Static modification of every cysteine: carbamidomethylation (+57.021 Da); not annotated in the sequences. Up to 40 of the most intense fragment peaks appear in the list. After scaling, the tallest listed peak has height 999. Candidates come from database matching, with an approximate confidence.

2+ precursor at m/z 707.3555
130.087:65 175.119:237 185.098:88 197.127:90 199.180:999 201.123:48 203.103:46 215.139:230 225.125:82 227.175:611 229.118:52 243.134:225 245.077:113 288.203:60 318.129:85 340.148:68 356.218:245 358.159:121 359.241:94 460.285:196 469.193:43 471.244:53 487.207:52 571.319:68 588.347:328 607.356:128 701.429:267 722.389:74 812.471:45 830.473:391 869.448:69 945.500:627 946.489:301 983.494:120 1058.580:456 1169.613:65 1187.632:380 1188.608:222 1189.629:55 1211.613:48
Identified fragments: y1+ at 175.119, b2+ at 203.103, y2+ at 288.203, b3+ at 318.129, y4+ at 460.285, y5+ at 607.356, y6+ at 722.389, y7+ at 869.448, y8+ at 983.494, y10+ at 1211.613
Suggested sequence: TTDLNFDFATLR
Probability: 90%
Error: +2.0 ppm
Matched intensity: 14%
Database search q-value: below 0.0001
From protein: Glutathione-disulfide reductase (gor, A0A0H2ZQK4)
Taxon: Streptococcus pneumoniae
Observed mass: 1412.696 Da
Order not shown by the fragments: A9-T10
Looks chimeric with: LLELDEIQTAIR (2+), giving b2+ at 227.175, b3+ at 356.218, y3+ at 359.241, y5+ at 588.347, y6+ at 701.429, y7+ at 830.473, y8+ at 945.500, y9+ at 1058.580, y10+ at 1187.632

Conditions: Species in the dataset: Streptococcus pneumoniae TIGR4 and Streptococcus pneumoniae D39. The protease here was trypsin. Acquisition was done on Q Exactive HF.